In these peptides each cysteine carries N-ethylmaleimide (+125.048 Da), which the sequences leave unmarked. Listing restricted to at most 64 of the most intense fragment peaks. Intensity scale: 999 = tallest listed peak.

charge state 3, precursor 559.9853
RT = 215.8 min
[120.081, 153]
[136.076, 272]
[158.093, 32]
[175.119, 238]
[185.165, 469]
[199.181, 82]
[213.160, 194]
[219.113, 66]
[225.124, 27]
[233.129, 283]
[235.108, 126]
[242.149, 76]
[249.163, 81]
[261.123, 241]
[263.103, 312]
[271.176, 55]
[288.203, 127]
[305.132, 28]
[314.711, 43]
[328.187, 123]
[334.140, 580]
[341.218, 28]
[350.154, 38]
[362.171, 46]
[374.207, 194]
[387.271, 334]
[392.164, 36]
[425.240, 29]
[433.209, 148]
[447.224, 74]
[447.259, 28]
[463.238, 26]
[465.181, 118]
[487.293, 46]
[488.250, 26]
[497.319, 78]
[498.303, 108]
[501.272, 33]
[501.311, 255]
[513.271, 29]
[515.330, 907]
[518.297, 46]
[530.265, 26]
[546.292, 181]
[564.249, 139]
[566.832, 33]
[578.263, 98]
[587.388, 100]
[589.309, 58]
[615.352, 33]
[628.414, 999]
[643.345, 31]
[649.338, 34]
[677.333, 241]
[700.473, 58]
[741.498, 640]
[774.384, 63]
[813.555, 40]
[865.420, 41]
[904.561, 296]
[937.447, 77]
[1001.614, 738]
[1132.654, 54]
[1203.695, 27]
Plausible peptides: {"IVDFAMPYLIQVLR": 0.99}
Formula: C80H128N18O19S; Theoretical neutral mass: 1676.9324 Da; Precursor mass error: +1.0 ppm; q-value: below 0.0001; Protein match: Clathrin heavy chain (Chc, P29742); Location: 1592-1605; Protein's organism: Drosophila melanogaster
Peak labels: y5+ = 628.414, y4+ = 515.330, y8+ = 1001.614, y6+ = 741.498, internal DFA = 334.140, a2+ = 185.165, y3+ = 387.271, internal DF = 263.103, y7+ = 904.561, internal PY-CO = 233.129, immonium Y = 136.076, y8++ = 501.311, b6+ = 677.333, internal PY = 261.123, y1+ = 175.119, internal PYL = 374.207, b2+ = 213.160, b5+ = 546.292, immonium F = 120.081, internal VDFA = 433.209, y2+ = 288.203, internal DF-CO = 235.108, b3+ = 328.187, internal DFAM = 465.181, y4-NH3+ = 498.303, y4-H2O+ = 497.319, b8+ = 937.447, internal IQ = 242.149, internal FA = 219.113, b7+ = 774.384, y2-NH3+ = 271.176, y9+ = 1132.654, a5+ = 518.297, internal PYLI = 487.293, internal VDF = 362.171, y5++ = 314.711, internal FAM = 350.154, internal MPY = 392.164, a6+ = 649.338, internal PYLIQ = 615.352, y9++ = 566.832, y1-NH3+ = 158.093, internal IQV = 341.218, y10+ = 1203.695

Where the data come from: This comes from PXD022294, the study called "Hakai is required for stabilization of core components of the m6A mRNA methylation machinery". This sample is of Drosophila melanogaster origin. Experimental condition: strain: S2R+; material: cells; genotype: control knockdown (lacZ dsRNA). The proteins were cleaved with trypsin. Run on Q Exactive Plus, fragmented with HCD.